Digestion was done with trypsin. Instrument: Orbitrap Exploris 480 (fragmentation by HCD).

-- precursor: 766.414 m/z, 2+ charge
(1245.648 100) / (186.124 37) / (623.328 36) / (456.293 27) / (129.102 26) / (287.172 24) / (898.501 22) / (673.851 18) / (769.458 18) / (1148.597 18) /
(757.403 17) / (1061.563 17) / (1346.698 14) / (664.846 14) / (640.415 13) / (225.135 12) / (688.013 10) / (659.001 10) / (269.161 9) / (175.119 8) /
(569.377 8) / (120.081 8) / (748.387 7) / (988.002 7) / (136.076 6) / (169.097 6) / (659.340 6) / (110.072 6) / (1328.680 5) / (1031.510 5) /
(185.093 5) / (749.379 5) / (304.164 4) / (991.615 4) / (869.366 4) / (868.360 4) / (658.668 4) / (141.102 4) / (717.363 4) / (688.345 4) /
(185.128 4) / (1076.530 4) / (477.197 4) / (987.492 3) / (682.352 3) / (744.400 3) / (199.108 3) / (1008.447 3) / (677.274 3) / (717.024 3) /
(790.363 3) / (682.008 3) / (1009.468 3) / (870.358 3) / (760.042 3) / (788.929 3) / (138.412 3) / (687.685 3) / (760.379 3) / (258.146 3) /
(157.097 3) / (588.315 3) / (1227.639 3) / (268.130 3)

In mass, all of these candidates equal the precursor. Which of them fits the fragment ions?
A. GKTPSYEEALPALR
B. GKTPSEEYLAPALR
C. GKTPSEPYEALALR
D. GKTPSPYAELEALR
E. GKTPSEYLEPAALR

A: GKTPSYEEALPALR. The b and y ion matches total 15 for A, 12 for B, 9 for C, 9 for D and 10 for E.

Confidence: 0.99
Ion assignments: 136.076 is imm(Y); 157.097 is int PS-CO; 169.097 is b2-NH3; 175.119 is y1; 185.093 is int PS; 185.128 is int AL; 186.124 is b2; 199.108 is int TP; 269.161 is b3-H2O; 287.172 is b3; 456.293 is y4; 477.197 is int PSYE; 569.377 is y5; 623.328 is y11²⁺; 640.415 is y6; 664.846 is y12-H2O²⁺; 673.851 is y12²⁺; 677.274 is int PSYEEA; 757.403 is p-H2O²⁺; 769.458 is y7; 898.501 is y8; 1061.563 is y9; 1076.530 is b10; 1148.597 is y10; 1227.639 is y11-H2O; 1245.648 is y11; 1328.680 is y12-H2O; 1346.698 is y12